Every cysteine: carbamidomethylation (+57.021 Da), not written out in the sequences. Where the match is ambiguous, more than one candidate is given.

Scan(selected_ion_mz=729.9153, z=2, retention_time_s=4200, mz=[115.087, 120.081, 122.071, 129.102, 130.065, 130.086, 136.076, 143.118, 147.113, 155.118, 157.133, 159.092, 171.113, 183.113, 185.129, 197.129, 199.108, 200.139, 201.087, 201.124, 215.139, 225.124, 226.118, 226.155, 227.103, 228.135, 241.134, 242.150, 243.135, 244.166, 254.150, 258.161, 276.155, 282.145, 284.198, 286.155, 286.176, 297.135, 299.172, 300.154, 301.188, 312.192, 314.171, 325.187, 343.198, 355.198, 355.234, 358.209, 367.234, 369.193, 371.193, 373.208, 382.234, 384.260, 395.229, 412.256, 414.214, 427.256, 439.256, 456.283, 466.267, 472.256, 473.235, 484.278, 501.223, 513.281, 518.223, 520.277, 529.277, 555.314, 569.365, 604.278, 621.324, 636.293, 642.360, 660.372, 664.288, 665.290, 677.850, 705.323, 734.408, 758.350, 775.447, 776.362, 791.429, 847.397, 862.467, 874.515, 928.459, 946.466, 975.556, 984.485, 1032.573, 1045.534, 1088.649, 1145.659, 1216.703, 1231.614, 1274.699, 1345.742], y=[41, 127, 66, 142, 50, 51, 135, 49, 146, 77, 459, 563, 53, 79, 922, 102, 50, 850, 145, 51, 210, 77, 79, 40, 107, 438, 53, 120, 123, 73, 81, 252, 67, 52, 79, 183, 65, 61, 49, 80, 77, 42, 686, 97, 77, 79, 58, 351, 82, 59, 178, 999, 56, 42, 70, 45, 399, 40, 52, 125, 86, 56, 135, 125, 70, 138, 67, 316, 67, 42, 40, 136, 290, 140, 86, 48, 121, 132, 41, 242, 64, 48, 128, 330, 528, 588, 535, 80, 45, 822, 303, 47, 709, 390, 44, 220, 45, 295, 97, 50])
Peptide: LAELGLAGITFPEK [99%]
Elemental formula: C68H111N15O20
Theoretical neutral mass: 1457.8130 Da
Precursor mass error: +2.1 ppm
Intensity explained: 45%
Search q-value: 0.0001
Order not shown by the fragments: none
Identified fragments:
* 147.113 = y1
* 276.155 = y2
* 373.208 = y3
* 520.277 = y4
* 621.324 = y5
* 734.408 = y6
* 791.429 = y7
* 862.467 = y8
* 975.556 = y9
* 1032.573 = y10
* 1145.659 = y11
* 1274.699 = y12
* 1345.742 = y13
* 185.129 = b2
* 314.171 = b3
* 427.256 = b4
* 484.278 = b5
* 129.102 = y1-H2O
* 130.086 = y1-NH3
* 355.198 = y3-H2O
* 466.267 = b5-H2O
* 157.133 = a2
* 286.176 = a3
* 456.283 = a5
* 242.150 = int(GLA)
* 282.145 = int(ELG-H2O)
* 284.198 = int(LGL)
* 299.172 = int(GLAG)
* 300.154 = int(ELG)
* 343.198 = int(AGIT)
* 355.234 = int(LGLA)
* 371.193 = int(AELG)
* 120.081 = immonium F

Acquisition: The protease here was trypsin. The instrument was Orbitrap Exploris 480, and the fragmentation method was HCD.